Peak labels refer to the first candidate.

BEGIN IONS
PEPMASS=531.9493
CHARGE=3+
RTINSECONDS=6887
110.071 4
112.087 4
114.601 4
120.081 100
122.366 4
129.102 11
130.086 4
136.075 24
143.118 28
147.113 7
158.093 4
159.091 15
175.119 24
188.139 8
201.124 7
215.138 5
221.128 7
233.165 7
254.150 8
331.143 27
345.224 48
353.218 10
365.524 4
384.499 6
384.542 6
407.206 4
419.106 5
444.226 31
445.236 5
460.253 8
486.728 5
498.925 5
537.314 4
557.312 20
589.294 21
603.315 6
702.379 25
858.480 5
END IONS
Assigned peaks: y1+ 175.12 | y3+ 345.22 | y4+ 460.25 | y5+ 589.29 | y6+ 702.38 | b2+ 331.14 | b3+ 444.23 | b4+ 557.31 | y1-NH3+ 158.09 | a1+ 143.12 | internal IS 201.12 | imm R-NH3 112.09 | imm F 120.08
Best hit: (cam)-LC(cam)LISTFLEDGIR
Confidence in the match: 90%
PTMs: carbamidomethylation on the N-terminus and carbamidomethylation on C2; Molecular formula: C70H116N18O22S; Share of listed intensity explained: 67%; Cleavages seen: 8 of 12; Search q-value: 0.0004; Source protein: Surfeit locus protein 4 (SURF4, O15260); Location: 31-43; Residues whose order the peaks leave open: L1-C2, S5-F7, G11-I12

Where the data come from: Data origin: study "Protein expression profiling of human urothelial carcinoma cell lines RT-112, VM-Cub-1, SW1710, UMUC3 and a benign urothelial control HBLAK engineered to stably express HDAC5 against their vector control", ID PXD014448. The sample was sourced from Homo sapiens. The digestion used trypsin. Fragmentation: HCD; instrument: Q Exactive.